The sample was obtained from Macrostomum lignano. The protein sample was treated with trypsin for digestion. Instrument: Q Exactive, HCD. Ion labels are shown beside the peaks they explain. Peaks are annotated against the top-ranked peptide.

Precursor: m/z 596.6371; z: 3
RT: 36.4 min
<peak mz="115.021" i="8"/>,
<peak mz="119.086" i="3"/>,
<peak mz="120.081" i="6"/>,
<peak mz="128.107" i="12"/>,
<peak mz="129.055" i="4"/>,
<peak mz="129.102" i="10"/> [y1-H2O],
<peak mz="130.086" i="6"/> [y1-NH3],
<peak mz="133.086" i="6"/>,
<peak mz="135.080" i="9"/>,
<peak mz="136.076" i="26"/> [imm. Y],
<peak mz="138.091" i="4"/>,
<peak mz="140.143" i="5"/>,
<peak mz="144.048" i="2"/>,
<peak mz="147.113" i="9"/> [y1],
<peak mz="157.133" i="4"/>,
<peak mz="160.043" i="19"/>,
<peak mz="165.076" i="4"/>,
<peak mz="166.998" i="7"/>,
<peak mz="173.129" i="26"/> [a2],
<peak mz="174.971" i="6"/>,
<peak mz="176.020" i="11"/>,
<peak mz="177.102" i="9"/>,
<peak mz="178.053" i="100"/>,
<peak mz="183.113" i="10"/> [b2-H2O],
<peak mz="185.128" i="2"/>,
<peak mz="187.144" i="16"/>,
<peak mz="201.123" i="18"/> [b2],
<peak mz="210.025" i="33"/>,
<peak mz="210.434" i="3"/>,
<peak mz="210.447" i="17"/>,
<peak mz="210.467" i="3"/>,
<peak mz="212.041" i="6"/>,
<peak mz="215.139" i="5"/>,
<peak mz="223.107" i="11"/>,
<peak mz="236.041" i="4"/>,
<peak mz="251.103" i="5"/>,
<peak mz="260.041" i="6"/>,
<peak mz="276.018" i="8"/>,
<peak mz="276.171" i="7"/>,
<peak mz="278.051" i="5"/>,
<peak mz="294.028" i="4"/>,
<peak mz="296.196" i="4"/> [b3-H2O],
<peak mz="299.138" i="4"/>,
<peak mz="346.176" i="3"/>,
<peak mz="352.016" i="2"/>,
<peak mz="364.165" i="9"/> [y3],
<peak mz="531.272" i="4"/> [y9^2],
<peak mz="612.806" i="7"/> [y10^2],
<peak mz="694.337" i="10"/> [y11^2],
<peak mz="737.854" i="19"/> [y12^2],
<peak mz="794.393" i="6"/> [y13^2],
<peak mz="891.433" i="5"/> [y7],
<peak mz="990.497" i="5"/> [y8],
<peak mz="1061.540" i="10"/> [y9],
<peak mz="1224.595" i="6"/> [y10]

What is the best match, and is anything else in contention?
- VTISYYAVERLEGC(+57.02)K (very high, 99%)

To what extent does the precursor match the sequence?
The deviation from the calculated m/z of 596.6381 is -1.6 ppm.

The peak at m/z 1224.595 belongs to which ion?
The annotation at m/z 1224.595 is y10, which stands for the last 10 residues (YAVERLEGCK), charge 1+.